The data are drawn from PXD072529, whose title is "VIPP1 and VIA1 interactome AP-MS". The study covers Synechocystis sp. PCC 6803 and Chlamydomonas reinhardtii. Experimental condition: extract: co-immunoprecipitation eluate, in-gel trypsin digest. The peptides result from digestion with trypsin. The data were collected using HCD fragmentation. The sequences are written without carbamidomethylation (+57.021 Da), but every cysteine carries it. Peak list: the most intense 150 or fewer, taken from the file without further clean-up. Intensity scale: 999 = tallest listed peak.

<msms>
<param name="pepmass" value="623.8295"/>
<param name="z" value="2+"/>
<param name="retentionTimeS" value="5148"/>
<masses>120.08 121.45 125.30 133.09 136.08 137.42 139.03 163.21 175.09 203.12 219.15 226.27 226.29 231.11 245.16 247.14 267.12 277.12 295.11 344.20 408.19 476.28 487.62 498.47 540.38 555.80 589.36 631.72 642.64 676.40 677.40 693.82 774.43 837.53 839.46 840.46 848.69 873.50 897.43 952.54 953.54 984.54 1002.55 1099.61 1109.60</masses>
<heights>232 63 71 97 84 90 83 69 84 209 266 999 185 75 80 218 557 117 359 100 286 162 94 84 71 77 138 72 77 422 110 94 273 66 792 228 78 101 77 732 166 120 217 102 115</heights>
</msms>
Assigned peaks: 476.28 = y4, 589.36 = y5, 676.40 = y6, 839.46 = y7, 952.54 = y8, 1099.61 = y9, 295.11 = b2, 408.19 = b3, 231.11 = b2-CH4SO, 344.20 = b3-CH4SO, 267.12 = a2, 120.08 = imm. F, 136.08 = imm. Y, 677.40 = y6 iso1, 840.46 = y7 iso1, 953.54 = y8 iso1
Putative peptide: M[+15.9949]FLYSLTLSR
Match confidence: 0.99
Formula: C57H91N13O16S
Theoretical neutral mass: 1245.6427 Da
Error: +1.4 ppm
Explained intensity: 52%
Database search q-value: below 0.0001
Protein match: Splicing factor 3B subunit 3 (CHLRE_08g372800v5, A0A2K3DHC5)
Protein positions: 1-10
Order not fixed by the main ion series: T7-R10